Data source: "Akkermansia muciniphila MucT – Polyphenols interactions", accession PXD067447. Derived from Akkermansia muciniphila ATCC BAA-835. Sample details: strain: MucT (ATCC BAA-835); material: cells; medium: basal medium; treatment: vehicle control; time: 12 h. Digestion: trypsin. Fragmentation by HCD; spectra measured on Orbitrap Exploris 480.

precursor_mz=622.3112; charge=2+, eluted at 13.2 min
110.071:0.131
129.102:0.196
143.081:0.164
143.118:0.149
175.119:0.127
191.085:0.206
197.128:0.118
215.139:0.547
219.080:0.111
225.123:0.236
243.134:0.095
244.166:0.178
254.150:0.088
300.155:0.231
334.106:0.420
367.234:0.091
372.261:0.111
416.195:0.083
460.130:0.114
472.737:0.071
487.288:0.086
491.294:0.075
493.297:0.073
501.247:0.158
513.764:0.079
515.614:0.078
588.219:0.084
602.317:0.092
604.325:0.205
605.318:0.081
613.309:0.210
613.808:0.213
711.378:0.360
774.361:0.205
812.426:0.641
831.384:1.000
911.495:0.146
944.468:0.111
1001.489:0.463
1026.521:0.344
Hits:
- ELGLGGDDDKPK (firm)
PTMs: none | Theoretical neutral mass: 1242.6092 Da | Mass error: -1.1 ppm | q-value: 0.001 | Protein match: Small ribosomal subunit protein uS11 (rpsK, B2UNG4) | Species: Akkermansia muciniphila | Observed mass: 1242.608 Da | Specificity: one end was not made by the enzyme | Order not shown by the fragments: E1-L2, G6-D7, P11-K12
Assignments:
- 129.102: y1-H2O+
- 215.139: a2+
- 225.123: b2-H2O+
- 243.134: b2+
- 244.166: y2+
- 300.155: b3+
- 372.261: y3+
- 416.195: y8++
- 472.737: y9++
- 487.288: y4+
- 501.247: y10++
- 602.317: y5+
- 613.309: prec-H2O++
- 613.808: prec-H2O++ 13C
- 774.361: y7+
- 831.384: y8+
- 944.468: y9+
- 1001.489: y10+